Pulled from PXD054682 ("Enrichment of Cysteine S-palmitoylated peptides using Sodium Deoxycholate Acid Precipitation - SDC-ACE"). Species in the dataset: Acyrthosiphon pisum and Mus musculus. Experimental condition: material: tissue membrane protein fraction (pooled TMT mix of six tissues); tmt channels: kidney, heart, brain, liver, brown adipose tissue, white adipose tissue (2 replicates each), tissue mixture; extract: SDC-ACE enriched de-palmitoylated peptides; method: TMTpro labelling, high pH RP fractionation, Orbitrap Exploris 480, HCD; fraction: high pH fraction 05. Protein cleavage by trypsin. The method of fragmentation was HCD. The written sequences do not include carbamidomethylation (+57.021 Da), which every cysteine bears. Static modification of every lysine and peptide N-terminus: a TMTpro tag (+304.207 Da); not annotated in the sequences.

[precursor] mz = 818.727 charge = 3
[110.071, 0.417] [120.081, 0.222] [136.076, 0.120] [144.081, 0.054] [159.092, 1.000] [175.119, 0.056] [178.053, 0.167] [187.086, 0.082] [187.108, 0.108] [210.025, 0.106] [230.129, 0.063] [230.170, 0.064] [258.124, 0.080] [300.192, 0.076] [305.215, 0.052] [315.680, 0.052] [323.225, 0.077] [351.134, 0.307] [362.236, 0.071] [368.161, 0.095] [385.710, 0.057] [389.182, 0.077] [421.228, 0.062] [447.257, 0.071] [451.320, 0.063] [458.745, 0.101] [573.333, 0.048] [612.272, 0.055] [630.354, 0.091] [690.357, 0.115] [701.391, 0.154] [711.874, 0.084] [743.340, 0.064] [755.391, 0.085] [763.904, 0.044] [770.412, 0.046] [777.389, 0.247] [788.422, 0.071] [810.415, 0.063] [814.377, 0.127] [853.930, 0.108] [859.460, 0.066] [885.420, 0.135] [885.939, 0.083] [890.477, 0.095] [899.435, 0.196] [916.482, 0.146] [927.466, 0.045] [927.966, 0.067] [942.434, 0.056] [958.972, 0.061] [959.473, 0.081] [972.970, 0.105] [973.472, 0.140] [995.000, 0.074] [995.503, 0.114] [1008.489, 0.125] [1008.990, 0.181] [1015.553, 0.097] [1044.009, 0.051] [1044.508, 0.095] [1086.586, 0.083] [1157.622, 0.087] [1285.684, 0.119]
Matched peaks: [(368.161, "y2"), (362.236, "b1"), (573.333, "b3"), (630.354, "b4"), (701.391, "b5"), (788.422, "b6"), (859.460, "b7"), (916.482, "b8"), (1015.553, "b9"), (1086.586, "b10"), (1157.622, "b11"), (1285.684, "b12"), (711.874, "b13^2+"), (755.391, "b14^2+"), (899.435, "b16^2+"), (972.970, "b17^2+"), (1008.489, "b18^2+"), (1044.009, "b19^2+"), (770.412, "b6-H2O"), (810.415, "b15-H2O^2+"), (230.129, "int. AW-CO"), (258.124, "int. AW"), (110.071, "Imm-H"), (120.081, "Imm-F"), (136.076, "Imm-Y"), (159.092, "Imm-W"), (305.215, "whole tag"), (973.472, "b17^2+ isotope"), (1008.990, "b18^2+ isotope"), (1044.508, "b19^2+ isotope")]
Possible identities:
#1 GPNGASAGVAAQHSQCFAAWY: 99%
Modifications: only the fixed ones | Formula: C102[13C]7H157N29[15N]2O32S | Explained intensity: 57% | Bond coverage: 17 of 20 | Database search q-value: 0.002 | Protein match: Pyruvate dehydrogenase E1 component subunit beta, mitochondrial (Pdhb, Q9D051) | Residues: 146-166 | Protein's organism: Mus musculus